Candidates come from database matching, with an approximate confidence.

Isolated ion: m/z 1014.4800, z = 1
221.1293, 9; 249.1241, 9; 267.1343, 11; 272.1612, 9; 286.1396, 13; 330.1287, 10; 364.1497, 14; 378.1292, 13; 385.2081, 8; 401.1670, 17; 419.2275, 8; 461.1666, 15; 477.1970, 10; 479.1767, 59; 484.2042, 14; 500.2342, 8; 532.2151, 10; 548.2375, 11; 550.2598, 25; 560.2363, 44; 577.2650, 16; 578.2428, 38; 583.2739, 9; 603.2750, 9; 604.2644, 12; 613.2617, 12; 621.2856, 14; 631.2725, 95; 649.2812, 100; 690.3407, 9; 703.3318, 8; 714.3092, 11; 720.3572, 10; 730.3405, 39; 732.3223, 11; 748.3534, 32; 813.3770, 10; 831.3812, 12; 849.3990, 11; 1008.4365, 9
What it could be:
- TFDDVAVTF (firm)
Modifications: none
Bonds covered: 7 of 8
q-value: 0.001
Neutral mass: 1013.473 Da
Order taken from the database: T1-F2
Fragment annotation:
  649.2812 b6
  631.2725 b6-H2O
  479.1767 b4
  560.2363 b5-H2O
  730.3405 b7-H2O
  578.2428 b5
  748.3534 b7
  401.1670 internal DDVA
  461.1666 b4-H2O
  364.1497 b3
  621.2856 a6
  286.1396 internal DVA
  378.1292 internal FDD
  831.3812 b8-H2O
  849.3990 b8
  267.1343 y2
  330.1287 internal DDV
  477.1970 internal FDDV
  720.3572 a7
  221.1293 a2
  272.1612 internal AVT
  249.1241 b2
  385.2081 internal DVAV
  419.2275 y4-H2O

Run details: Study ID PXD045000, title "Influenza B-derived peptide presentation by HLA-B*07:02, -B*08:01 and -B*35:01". Sample source (organism): Homo sapiens. The sample: strain: C1R.B*07:02; material: B-lymphoblastoid cells; genotype: transfected with HLA-B*07:02; treatment: uninfected; extract: HLA class I peptides immunopurified with W6/32 antibody; fraction: pool 5. The spectra come from peptides that were not subjected to protease digestion. The experiment used Q Exactive as its mass spectrometer.